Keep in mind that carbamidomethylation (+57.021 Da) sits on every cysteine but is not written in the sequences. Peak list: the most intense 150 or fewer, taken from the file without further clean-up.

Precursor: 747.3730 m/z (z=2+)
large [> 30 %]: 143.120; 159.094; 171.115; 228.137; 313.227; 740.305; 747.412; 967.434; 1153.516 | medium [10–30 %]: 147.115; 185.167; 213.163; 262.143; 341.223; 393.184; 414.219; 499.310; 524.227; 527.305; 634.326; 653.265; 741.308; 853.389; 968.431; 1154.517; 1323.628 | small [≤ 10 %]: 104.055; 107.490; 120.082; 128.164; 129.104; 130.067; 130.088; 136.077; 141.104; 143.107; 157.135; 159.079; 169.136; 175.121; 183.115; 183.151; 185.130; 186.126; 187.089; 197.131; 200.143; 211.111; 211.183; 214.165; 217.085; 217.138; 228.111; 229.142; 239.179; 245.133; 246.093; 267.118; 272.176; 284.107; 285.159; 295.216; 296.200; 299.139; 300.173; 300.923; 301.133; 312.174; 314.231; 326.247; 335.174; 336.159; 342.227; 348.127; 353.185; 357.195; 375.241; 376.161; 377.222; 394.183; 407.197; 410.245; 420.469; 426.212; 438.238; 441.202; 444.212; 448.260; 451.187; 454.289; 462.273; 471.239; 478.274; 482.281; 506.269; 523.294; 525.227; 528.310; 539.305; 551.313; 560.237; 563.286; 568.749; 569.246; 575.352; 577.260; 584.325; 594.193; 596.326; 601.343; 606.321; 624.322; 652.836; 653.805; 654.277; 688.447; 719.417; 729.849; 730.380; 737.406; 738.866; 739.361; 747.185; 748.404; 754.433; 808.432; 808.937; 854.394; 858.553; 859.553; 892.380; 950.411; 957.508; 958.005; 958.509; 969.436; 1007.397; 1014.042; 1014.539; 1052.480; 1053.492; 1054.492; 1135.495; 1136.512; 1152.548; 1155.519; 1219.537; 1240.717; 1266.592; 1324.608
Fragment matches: 147.115 y1 +K | 262.143 y2 +D | 393.184 y3 +M | 524.227 y4 +M | 653.265 y5 +E | 740.305 y6 +S | 853.389 y7 +L | 967.434 y8 +N | 1153.516 y9 +W | 577.260 y9++ | 1266.592 y10 +L | 1323.628 y11 +G | 171.115 b2 +GL | 228.137 b3 +G | 341.223 b4 +L | 527.305 b5 +W | 754.433 b7 +NL | 129.104 y1-H2O | 130.088 y1-NH3 | 376.161 y3-NH3 | 950.411 y8-NH3 | 1135.495 y9-H2O | 568.749 y9-NH3++ | 653.805 y11-NH3++ | 624.322 b6-NH3 | 737.406 b7-NH3 | 143.120 a2 | 200.143 a3 | 313.227 a4 | 499.310 a5 | 217.085 int. SE | 300.173 int. LW | 301.133 int. WN | 348.127 int. SEM | 357.195 int. GLW | 414.219 int. LWN | 444.212 int. NLSE | 471.239 int. GLWN | 104.055 immonium M | 159.094 immonium W | 229.142 b3 iso1 | 314.231 a4 iso1 | 342.227 b4 iso1 | 525.227 y4 iso1 | 528.310 b5 iso1 | 569.246 y9-NH3++ iso1 | 741.308 y6 iso1 | 854.394 y7 iso1 | 968.431 y8 iso1 | 969.436 y8 iso2 | 1154.517 y9 iso1 | 1155.519 y9 iso2
Proposed peptide: GLGLWNLSEMMDK
ID confidence: 99%
Elemental formula: C65H104N16O20S2; Calculated monoisotopic mass: 1492.7054 Da; Explained intensity: 66%; Cleavages seen: 11 of 12; Observed mass: 1492.731 Da; Order not shown by the fragments: G1-L2

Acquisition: Experimental condition: material: bacterial cells; medium: meat simulation medium; time: exponential growth phase. enzyme=trypsin. Setup: Q Exactive HF-X, HCD.